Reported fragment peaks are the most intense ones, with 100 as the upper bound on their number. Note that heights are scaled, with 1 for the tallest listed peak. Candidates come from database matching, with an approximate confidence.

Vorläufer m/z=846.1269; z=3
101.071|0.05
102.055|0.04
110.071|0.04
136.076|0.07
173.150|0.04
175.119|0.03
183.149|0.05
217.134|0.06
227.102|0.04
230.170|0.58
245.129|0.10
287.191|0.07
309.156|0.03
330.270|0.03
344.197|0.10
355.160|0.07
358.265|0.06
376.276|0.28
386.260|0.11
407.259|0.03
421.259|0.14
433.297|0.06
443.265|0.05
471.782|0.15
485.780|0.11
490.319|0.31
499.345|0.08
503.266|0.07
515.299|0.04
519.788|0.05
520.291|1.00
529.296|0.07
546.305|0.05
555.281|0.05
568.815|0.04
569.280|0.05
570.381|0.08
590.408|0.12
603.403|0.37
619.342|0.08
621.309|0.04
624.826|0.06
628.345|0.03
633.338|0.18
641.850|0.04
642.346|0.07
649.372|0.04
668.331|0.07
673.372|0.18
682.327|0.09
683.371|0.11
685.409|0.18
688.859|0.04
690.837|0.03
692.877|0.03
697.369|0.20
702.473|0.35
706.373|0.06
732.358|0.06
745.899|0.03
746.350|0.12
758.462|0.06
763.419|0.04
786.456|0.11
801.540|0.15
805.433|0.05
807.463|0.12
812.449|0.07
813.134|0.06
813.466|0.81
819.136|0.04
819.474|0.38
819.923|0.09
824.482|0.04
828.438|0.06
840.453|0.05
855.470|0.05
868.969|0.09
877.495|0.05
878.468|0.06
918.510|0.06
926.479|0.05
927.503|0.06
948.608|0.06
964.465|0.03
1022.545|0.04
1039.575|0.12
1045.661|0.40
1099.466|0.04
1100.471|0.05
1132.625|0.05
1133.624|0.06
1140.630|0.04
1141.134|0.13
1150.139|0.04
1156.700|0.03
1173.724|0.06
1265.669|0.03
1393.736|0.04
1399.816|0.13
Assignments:
| m/z | ion |
|---|---|
| 376.276 | y1 +K[+229.1629] |
| 490.319 | y2 +N |
| 603.403 | y3 +L |
| 702.473 | y4 +V |
| 801.540 | y5 +V |
| 948.608 | y6 +F |
| 1045.661 | y7 +P |
| 1173.724 | y8 +Q |
| 1399.816 | y10 +PE |
| 926.479 | y13(2+) +RES[+79.9663] |
| 287.191 | b1 +[+229.1629]-G |
| 386.260 | b2 +V |
| 499.345 | b3 +L |
| 570.381 | b4 +A |
| 685.409 | b5 +D |
| 421.259 | b6(2+) +R |
| 485.780 | b7(2+) +E |
| 569.280 | b8(2+) +S[+79.9663] |
| 682.327 | b10(2+) +PE |
| 746.350 | b11(2+) +Q |
| 1156.700 | y8-17 |
| 877.495 | y13-98(2+) |
| 824.482 | b6-17 |
| 1039.575 | b8-98 |
| 520.291 | b8-98(2+) |
| 568.815 | b9-98(2+) |
| 1265.669 | b10-98 |
| 633.338 | b10-98(2+) |
| 1393.736 | b11-98 |
| 697.369 | b11-98(2+) |
| 745.899 | b12-98(2+) |
| 868.969 | b14-98(2+) |
| 358.265 | a2 |
| 813.466 | prec-98(3+) |
| 840.453 | prec-17(3+) |
| 217.134 | internal-PF-28 |
| 227.102 | internal-PE |
| 245.129 | internal-PF |
| 344.197 | internal-PFV |
| 355.160 | internal-PEQ |
| 443.265 | internal-PFVV |
| 101.071 | immonium Q |
| 102.055 | immonium E |
| 230.170 | intact tag |
Candidate peptides:
- [+229.1629]-GVLADRES[+79.9663]PEQPFVVLNK[+229.1629] (0.99)
Formula: C105[13C]8H185N26[15N]2O35P | Monoisotopic mass: 2535.3504 Da | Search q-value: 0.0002 | Order not fixed by the main ion series: P9-E10

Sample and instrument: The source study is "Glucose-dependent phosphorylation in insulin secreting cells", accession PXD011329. In terms of species, the sample is from Rattus norvegicus. Recorded for this sample: strain: INS-1E; material: cell lysate; medium: Krebs-Ringer bicarbonate HEPES buffer; extract: TiO2 phosphopeptide-enriched; multiplexed conditions: high glucose 16.7 mM and low glucose 2.5 mM at 5, 30 and 60 min. The enzyme used for digestion was trypsin. Spectra from LTQ Orbitrap Elite.